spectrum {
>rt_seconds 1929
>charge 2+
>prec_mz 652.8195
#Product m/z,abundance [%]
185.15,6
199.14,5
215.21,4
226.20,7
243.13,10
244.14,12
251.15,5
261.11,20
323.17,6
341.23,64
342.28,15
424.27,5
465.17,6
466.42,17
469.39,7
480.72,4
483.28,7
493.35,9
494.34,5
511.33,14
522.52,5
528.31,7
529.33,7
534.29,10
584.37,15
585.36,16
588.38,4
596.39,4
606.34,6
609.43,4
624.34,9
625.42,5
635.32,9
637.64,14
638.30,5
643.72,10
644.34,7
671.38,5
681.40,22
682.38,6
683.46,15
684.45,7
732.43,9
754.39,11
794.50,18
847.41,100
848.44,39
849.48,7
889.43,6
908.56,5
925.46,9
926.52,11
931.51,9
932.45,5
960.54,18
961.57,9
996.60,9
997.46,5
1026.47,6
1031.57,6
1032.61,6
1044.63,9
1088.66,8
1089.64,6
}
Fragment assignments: 534.29 (y(5)), 681.40 (y(6)), 341.23 (y(6)²⁺), 794.50 (y(7)), 931.51 (y(8)), 466.42 (y(8)²⁺), 1044.63 (y(9)), 588.38 (y(10)²⁺), 261.11 (b(2)), 511.33 (b(4)), 624.34 (b(5)), 243.13 (b(2)-H2O), 493.35 (b(4)-H2O), 606.34 (b(5)-H2O), 483.28 (a(4)), 596.39 (a(5)), 244.14 (y(2)-NH3 or b(2)-NH3), 643.72 (parent-H2O²⁺), 682.38 (y(6)+i), 932.45 (y(8)+i)
Assignment: EMLHIFSADNK
ID confidence: 99%
PTMs: none
Elemental formula: C57H89N15O18S
Error: +1.1 ppm
Share of listed intensity explained: 37%
Observed mass: 1303.624 Da
Residues whose order the peaks leave open: S7-K11

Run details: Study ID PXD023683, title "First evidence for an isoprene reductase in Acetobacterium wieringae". Recorded for this sample: organism: enrichment culture (Acetobacterium wieringae and Comamonas sp.); material: cells; medium: H2/bicarbonate minimal medium; treatment: no isoprene; time: 10 days. Cleavage enzyme: trypsin. Which instrument and fragmentation? Orbitrap Fusion Lumos and HCD. Low-resolution MS/MS; allow 0.5 m/z on fragment masses.